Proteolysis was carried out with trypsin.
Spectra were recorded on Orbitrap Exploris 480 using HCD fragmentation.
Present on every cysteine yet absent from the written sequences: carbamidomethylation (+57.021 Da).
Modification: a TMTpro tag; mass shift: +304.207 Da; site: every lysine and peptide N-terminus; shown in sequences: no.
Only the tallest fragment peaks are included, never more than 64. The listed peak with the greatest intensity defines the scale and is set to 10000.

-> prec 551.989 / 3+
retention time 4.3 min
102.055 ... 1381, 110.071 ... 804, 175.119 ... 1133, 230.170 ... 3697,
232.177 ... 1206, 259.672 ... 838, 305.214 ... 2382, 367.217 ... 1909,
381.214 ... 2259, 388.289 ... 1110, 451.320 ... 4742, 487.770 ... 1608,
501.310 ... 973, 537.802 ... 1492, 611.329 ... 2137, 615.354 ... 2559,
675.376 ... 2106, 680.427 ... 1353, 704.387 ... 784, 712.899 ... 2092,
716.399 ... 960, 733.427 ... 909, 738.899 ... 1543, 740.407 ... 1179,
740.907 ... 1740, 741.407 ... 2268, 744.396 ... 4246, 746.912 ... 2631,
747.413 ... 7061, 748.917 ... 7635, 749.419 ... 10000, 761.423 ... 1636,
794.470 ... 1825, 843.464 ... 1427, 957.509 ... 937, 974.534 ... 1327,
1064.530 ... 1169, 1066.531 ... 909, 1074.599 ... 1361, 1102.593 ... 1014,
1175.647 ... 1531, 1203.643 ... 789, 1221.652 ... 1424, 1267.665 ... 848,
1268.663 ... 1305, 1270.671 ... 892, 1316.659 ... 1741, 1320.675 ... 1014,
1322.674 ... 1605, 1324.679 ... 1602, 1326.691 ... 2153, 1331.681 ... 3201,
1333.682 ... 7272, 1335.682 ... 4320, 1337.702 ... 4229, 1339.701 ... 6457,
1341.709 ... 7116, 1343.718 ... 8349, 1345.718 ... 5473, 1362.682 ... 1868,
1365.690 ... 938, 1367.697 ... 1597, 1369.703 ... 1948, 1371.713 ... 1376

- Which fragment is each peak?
  y1 at 451.320, y3 at 680.427, y4 at 794.470, b2 2+ at 259.672, b4 at 761.423, b4 2+ at 381.214, b6 at 974.534, b6 2+ at 487.770, b7 at 1102.593, b8 at 1203.643, b2-NH3 at 501.310, b3-NH3 at 615.354, b4-NH3 at 744.396, b5-NH3 at 843.464, b6-NH3 at 957.509, a4 at 733.427, a7 at 1074.599, a8 at 1175.647, E immonium at 102.055, whole tag at 305.214

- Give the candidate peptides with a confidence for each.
  GRNEVNQTK, almost certain, 99%

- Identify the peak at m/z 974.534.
  Assignment for m/z 974.534: b6, i.e. the first 6 residues (GRNEVN), charge 1+.

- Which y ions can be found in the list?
  y1, y3 and y4.

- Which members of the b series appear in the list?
  b2, b4, b6, b7 and b8.